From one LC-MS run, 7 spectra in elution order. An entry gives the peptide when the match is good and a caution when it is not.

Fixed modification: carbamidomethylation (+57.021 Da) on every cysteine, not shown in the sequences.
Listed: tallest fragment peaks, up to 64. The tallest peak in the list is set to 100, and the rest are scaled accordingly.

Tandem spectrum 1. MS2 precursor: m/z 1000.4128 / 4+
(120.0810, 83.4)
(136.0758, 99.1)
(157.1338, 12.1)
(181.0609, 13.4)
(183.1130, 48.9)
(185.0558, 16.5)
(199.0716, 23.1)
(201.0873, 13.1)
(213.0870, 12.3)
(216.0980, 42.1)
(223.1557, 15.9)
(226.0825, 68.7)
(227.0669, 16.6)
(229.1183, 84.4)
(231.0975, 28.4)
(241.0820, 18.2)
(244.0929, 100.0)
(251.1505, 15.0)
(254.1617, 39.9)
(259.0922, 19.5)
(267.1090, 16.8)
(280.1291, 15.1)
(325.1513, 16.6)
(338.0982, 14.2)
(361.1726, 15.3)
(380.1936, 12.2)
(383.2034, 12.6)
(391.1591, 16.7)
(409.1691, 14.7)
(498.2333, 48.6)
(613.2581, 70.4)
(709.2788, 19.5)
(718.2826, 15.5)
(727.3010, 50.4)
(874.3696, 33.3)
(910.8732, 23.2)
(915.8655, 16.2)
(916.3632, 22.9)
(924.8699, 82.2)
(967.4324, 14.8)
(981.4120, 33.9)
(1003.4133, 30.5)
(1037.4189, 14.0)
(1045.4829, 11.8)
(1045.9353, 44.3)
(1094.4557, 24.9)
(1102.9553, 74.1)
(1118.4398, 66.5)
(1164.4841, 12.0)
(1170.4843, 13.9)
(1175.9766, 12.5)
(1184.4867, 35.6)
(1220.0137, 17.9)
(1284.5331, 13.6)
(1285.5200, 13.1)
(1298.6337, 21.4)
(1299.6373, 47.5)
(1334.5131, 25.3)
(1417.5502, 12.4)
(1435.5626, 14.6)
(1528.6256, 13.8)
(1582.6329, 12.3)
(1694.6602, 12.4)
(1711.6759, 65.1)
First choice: RPEDDNFEDSETFEHIENYAEEENNHSQTENEV with an M+2 precursor (very likely)
Interpreted peaks:
120.0810  immonium F
136.0758  immonium Y
201.0873  internal-AE
213.0870  internal-ET-18
216.0980  internal-SQ
223.1557  internal-HI-28
226.0825  internal-EN-18
229.1183  y2-18
231.0975  internal-ET
241.0820  internal-EE-18
244.0929  internal-EN
251.1505  internal-HI
254.1617  b2
259.0922  internal-EE
267.1090  internal-EH
361.1726  y3
380.1936  internal-EHI
383.2034  b3
391.1591  internal-NFE
498.2333  b4
613.2581  b5
718.2826  b12(2+)
727.3010  b6
874.3696  b7
915.8655  b15-18(2+)
916.3632  b15-17(2+)
924.8699  b15(2+)
981.4120  b16(2+)
1003.4133  b8
1037.4189  b17-17(2+)
1045.9353  b17(2+)
1102.9553  b18(2+)
1118.4398  b9
1175.9766  b19-17(2+)
1184.4867  b19(2+)
1220.0137  b20(2+)
1284.5331  b21(2+)
1334.5131  b11
1417.5502  b12-18
1435.5626  b12
1582.6329  b13
1694.6602  b14-17
1711.6759  b14

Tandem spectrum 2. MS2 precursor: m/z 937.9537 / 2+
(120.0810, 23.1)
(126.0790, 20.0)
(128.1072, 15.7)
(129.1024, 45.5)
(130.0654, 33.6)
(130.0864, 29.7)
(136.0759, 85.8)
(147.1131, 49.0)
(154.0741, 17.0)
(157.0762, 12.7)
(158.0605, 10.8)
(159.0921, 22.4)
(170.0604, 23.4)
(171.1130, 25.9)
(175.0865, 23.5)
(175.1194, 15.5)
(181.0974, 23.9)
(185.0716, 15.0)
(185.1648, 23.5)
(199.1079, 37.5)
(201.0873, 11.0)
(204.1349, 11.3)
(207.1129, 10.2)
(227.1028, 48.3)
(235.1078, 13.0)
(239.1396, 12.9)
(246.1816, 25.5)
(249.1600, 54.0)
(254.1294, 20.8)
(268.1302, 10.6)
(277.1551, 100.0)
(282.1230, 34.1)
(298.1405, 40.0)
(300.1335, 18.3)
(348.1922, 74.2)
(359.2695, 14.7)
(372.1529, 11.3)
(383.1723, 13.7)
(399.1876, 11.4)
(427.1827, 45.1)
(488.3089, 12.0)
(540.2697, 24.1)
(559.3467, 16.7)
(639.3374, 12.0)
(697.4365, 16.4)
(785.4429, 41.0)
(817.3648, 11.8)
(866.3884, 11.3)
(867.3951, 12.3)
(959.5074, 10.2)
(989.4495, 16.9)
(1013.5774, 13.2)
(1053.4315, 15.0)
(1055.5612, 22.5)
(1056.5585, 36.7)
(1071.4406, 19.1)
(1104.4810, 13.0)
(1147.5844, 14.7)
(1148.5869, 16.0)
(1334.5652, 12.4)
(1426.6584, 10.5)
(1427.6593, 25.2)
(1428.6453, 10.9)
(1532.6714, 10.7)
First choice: IYAVPTSFQ[+0.9840]TSIECEK with an M+1 precursor (long shot); IYAVPTSFQTSIECEK with an M+2 precursor (long shot)
Interpreted peaks, taking the likeliest candidate:
120.0810  immonium F
129.1024  y1-18
130.0864  y1-17
136.0759  immonium Y
147.1131  y1
249.1600  a2
277.1551  b2
348.1922  b3
866.3884  y7
867.3951  y7 13C

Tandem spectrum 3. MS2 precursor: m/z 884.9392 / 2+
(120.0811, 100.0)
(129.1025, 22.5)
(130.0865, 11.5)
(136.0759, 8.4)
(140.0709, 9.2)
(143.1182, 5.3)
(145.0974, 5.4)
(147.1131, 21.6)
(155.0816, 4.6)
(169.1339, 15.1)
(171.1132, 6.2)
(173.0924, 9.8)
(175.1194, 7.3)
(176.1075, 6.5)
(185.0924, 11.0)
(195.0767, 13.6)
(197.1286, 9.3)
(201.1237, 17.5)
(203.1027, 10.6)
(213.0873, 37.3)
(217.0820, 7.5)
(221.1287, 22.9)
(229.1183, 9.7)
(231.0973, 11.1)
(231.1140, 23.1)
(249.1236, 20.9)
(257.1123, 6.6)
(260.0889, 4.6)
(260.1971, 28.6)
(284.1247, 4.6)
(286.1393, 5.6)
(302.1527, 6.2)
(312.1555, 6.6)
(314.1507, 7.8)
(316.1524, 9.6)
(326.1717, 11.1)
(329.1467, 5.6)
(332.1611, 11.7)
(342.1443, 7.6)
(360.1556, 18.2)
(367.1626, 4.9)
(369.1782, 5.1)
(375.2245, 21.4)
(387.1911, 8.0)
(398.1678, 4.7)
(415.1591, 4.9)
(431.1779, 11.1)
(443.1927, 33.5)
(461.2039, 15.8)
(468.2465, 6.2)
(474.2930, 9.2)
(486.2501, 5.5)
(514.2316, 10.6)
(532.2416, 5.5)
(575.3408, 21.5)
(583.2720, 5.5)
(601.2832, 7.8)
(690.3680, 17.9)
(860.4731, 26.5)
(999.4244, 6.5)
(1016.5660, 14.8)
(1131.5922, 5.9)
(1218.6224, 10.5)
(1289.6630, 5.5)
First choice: ETFTASDGVGIDTVDLK with an M+1 precursor (near certain)
Interpreted peaks:
120.0811  immonium F
129.1025  y1-18
130.0865  y1-17
143.1182  internal-GI-28
145.0974  internal-TA-28
147.1131  y1
155.0816  internal-TA-18
171.1132  internal-GI
173.0924  internal-TA
201.1237  internal-TV
203.1027  a2
213.0873  b2-18
217.0820  internal-DT
221.1287  internal-TF-28
229.1183  internal-ID
231.0973  b2
231.1140  internal-TF-18
249.1236  internal-TF
260.0889  internal-SDG
260.1971  y2
286.1393  internal-GID
316.1524  internal-DTV
329.1467  internal-DGVG
360.1556  b3-18
375.2245  y3
387.1911  internal-GIDT
431.1779  internal-DTVD
461.2039  b4-18
474.2930  y4
532.2416  b5-18
575.3408  y5
690.3680  y6
860.4731  y8
1016.5660  y10
1131.5922  y11
1218.6224  y12
1289.6630  y13

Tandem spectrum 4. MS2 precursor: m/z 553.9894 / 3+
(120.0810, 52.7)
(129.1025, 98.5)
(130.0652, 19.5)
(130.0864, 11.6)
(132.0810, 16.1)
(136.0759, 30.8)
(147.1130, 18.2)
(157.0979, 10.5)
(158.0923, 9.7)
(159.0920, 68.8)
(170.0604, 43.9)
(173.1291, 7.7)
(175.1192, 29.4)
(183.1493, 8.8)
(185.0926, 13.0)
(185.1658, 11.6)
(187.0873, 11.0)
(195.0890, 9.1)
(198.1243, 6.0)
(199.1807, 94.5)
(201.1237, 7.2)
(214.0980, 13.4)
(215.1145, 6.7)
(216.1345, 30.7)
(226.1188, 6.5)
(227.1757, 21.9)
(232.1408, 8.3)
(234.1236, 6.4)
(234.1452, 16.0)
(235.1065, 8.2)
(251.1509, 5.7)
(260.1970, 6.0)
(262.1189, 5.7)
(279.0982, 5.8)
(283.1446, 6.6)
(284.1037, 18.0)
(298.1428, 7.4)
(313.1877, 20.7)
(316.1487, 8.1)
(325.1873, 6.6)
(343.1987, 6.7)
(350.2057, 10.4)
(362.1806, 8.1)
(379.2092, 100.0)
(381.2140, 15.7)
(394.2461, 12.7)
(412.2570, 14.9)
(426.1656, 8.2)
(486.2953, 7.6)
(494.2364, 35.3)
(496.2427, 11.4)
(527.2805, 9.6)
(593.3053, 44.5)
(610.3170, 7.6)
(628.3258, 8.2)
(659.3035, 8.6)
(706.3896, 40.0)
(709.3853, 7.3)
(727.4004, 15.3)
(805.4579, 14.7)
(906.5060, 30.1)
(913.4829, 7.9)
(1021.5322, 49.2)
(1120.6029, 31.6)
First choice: ILPSKVDTVIVDFGR with an M+1 precursor (near certain)
Interpreted peaks:
120.0810  immonium F
157.0979  internal-PS-28
158.0923  y1-17
173.1291  internal-TV-28
175.1192  y1
185.0926  internal-PS
198.1243  internal-SK-18
199.1807  a2
201.1237  internal-TV
215.1145  y2-17
216.1345  internal-SK
227.1757  b2
232.1408  y2
298.1428  internal-VDT-18
313.1877  internal-PSK
316.1487  internal-VDT
343.1987  internal-KVD
362.1806  y3-17
379.2092  y3
412.2570  internal-PSKV
494.2364  y4
527.2805  internal-PSKVD
593.3053  y5
706.3896  y6
805.4579  y7
906.5060  y8
1021.5322  y9
1120.6029  y10

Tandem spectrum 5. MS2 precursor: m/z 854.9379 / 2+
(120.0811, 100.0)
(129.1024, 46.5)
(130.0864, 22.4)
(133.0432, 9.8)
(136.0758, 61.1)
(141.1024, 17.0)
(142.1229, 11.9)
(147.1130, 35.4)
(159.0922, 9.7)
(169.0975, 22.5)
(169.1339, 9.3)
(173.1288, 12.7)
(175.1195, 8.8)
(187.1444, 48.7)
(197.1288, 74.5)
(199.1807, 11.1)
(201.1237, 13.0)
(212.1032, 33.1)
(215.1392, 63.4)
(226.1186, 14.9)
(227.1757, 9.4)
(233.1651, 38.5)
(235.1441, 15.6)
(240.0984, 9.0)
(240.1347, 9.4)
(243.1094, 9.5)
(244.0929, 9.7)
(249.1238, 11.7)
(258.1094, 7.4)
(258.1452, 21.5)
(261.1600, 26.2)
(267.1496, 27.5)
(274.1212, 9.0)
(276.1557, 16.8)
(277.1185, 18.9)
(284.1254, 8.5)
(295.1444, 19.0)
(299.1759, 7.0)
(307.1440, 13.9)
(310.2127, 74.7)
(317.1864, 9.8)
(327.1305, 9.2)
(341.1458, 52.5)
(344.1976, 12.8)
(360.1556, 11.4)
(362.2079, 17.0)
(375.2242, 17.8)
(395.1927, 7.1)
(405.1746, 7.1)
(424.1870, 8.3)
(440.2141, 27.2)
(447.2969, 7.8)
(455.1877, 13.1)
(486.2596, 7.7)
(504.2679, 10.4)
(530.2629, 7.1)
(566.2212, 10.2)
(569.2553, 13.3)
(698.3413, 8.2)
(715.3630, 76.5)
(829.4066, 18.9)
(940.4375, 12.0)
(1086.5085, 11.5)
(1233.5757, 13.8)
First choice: LTLFFEQNPNEVEK with an M+1 precursor (near certain)
Interpreted peaks:
120.0811  immonium F
129.1024  y1-18
130.0864  y1-17
147.1130  y1
187.1444  a2
197.1288  b2-18
212.1032  internal-NP
215.1392  b2
233.1651  internal-LF-28
240.0984  internal-EQ-18
243.1094  internal-QN
244.0929  internal-NE
249.1238  internal-FE-28
258.1094  internal-EQ
258.1452  y2-18
261.1600  internal-LF
267.1496  internal-FF-28
276.1557  y2
277.1185  internal-FE
295.1444  internal-FF
310.2127  b3-18
341.1458  internal-PNE
344.1976  internal-TLF-18
362.2079  internal-TLF
375.2242  y3
405.1746  internal-FEQ
424.1870  internal-FFE
440.2141  internal-PNEV
455.1877  internal-NPNE
486.2596  y4-18
504.2679  y4
569.2553  internal-PNEVE
698.3413  y6-17
715.3630  y6
829.4066  y7
940.4375  y8-17
1086.5085  y9
1233.5757  y10

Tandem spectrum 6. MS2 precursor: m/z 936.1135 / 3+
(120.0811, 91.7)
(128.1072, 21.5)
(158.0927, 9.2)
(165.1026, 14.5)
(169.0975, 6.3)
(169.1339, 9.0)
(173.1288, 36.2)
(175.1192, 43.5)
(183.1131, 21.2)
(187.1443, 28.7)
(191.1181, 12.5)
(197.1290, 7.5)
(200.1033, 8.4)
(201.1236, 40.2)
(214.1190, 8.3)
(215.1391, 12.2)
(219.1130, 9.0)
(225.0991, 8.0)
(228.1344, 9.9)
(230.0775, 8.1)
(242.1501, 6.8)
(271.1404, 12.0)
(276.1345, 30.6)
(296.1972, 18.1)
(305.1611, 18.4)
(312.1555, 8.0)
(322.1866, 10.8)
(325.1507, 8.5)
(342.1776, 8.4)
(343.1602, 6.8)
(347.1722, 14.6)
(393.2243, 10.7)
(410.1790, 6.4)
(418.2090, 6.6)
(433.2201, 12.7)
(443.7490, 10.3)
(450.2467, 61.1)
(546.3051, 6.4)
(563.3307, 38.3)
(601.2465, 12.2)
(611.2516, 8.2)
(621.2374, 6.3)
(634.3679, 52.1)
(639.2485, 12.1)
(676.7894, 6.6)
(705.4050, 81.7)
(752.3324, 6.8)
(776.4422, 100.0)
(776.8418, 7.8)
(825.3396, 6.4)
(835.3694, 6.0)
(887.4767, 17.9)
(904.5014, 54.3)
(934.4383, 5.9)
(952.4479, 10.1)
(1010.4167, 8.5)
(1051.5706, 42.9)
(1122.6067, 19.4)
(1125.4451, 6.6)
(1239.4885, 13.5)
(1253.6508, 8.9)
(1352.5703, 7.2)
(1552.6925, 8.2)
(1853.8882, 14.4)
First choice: VTINDGQSHPVDSSDMAFQAAAIGAFR with an M+1 precursor (near certain)
Interpreted peaks:
120.0811  immonium F
158.0927  y1-17
169.1339  internal-PV-28
173.1288  a2
175.1192  y1
183.1131  b2-18
187.1443  internal-TI-28
191.1181  internal-AF-28
197.1290  internal-PV
200.1033  internal-QA
201.1236  b2
214.1190  internal-AAA
215.1391  internal-TI
219.1130  internal-AF
225.0991  internal-SH
228.1344  internal-IN
230.0775  internal-ND
242.1501  internal-AIG
271.1404  internal-QAA
276.1345  internal-FQ
296.1972  b3-18
305.1611  y2-17
312.1555  internal-PVD
322.1866  y2
342.1776  internal-QAAA
343.1602  internal-IND
347.1722  internal-AFQ
393.2243  y3
410.1790  internal-GQSH
418.2090  internal-AFQA
433.2201  y4-17
450.2467  y4
546.3051  y5-17
563.3307  y5
601.2465  internal-PVDSSD
634.3679  y6
705.4050  y7
776.4422  y8
776.8418  b15(2+)
887.4767  y9-17
904.5014  y9
934.4383  b9-18
952.4479  b9
1051.5706  y10
1122.6067  y11
1253.6508  y12
1552.6925  b15
1853.8882  y18

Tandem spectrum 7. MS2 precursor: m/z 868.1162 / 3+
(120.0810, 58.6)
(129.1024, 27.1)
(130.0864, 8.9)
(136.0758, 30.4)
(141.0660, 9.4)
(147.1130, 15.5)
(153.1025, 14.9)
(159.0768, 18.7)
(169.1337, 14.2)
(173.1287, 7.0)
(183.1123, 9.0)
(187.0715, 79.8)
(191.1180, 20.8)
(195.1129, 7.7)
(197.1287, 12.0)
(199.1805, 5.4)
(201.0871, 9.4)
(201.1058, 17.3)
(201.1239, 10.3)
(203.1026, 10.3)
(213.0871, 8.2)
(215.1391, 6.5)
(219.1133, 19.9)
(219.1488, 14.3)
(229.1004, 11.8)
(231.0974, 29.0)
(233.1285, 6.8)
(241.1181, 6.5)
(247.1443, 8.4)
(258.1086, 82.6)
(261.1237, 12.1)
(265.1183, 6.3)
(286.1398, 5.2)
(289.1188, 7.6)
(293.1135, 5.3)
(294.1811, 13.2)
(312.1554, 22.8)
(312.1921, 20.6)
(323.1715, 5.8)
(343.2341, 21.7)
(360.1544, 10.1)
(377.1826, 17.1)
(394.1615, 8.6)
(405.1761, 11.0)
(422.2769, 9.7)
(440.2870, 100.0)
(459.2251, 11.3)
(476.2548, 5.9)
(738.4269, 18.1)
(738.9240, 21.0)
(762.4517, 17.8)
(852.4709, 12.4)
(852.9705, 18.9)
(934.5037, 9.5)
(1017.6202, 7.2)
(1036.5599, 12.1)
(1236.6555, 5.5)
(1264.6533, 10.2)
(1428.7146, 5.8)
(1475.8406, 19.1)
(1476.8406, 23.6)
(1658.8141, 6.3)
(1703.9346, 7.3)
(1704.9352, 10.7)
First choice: GEAFVTEYPMPVFDRVPPQPPVK with an M+2 precursor (very likely)
Interpreted peaks:
120.0810  immonium F
129.1024  y1-18
130.0864  y1-17
136.0758  immonium Y
147.1130  y1
159.0768  a2
169.1337  internal-PV-28
173.1287  internal-VT-28
183.1123  internal-VT-18
187.0715  b2
191.1180  internal-AF-28
195.1129  internal-PP
197.1287  internal-PV
201.0871  internal-EA
201.1058  internal-PM-28
201.1239  internal-VT
203.1026  internal-TE-28
213.0871  internal-TE-18
219.1133  internal-AF
219.1488  internal-FV-28
229.1004  internal-PM
231.0974  internal-TE
233.1285  internal-YP-28
247.1443  internal-FV
258.1086  b3
261.1237  internal-YP
265.1183  internal-EY-28
293.1135  internal-EY
294.1811  internal-VPP
323.1715  internal-PPQ
343.2341  y3
377.1826  a4
394.1615  internal-TEY
405.1761  b4
422.2769  y4-18
440.2870  y4
459.2251  internal-PVFD
738.4269  y13(2+)
738.9240  y13(2+) 13C
762.4517  y7
852.4709  y15(2+)
852.9705  y15(2+) 13C
1017.6202  y9
1475.8406  y13
1476.8406  y13 13C
1703.9346  y15
1704.9352  y15 13C

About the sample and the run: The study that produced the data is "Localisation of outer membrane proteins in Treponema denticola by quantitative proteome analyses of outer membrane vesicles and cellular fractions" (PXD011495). The sample was taken from Treponema denticola ATCC 35405. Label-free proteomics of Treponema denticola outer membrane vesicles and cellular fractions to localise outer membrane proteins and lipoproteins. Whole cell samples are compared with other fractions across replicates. Sample conditions: strain: ATCC 35405. Peptides were generated by digestion with trypsin. Spectra from Q Exactive, fragmentation method HCD.